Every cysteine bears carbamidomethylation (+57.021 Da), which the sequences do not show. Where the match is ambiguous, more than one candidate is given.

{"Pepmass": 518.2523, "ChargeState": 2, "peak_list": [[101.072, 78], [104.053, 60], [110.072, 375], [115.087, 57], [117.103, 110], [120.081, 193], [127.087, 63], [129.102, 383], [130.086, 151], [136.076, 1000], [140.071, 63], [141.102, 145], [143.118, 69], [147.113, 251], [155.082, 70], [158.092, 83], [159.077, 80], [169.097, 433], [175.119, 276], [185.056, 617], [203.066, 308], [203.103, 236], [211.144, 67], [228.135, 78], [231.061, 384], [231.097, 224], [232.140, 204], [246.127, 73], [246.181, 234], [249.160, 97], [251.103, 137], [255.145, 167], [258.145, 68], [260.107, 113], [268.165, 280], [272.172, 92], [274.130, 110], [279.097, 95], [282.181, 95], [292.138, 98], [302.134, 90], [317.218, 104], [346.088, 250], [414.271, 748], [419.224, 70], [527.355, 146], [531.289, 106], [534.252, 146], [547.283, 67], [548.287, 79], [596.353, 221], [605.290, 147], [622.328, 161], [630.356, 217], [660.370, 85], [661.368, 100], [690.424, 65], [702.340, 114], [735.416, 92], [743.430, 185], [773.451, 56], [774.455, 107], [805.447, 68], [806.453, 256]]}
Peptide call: DDDYLPAVK
P(correct): 99%
Formula: C46H70N10O17 | Mass error: -1.9 ppm | Backbone bonds with an ion: 7 of 8 | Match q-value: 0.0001 | From protein: Nuclear segregation protein (NCU05304, Q7S8Z6) | Location: 356-364 | Taxon: Neurospora crassa
Identified fragments:
136.076	imm Y
414.271	y4
231.061	b2
129.102	y1-H2O
203.066	a2
268.165	internal-PAV
147.113	y1
346.088	b3
246.181	y2
130.086	y1-NH3
527.355	y5
317.218	y3
282.181	internal-LPA
805.447	y7
690.424	y6

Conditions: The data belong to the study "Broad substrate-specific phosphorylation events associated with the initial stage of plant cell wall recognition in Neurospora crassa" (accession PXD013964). The sample was prepared from Neurospora crassa. The sample: strain: FGSC 2489; genotype: wild type; medium: Vogel's salts, pre-grown on 2% sucrose; treatment: glucomannodextrins; dose: 2 mM; time: 2 minute. Protein digestion was performed with trypsin. Recorded on Q Exactive.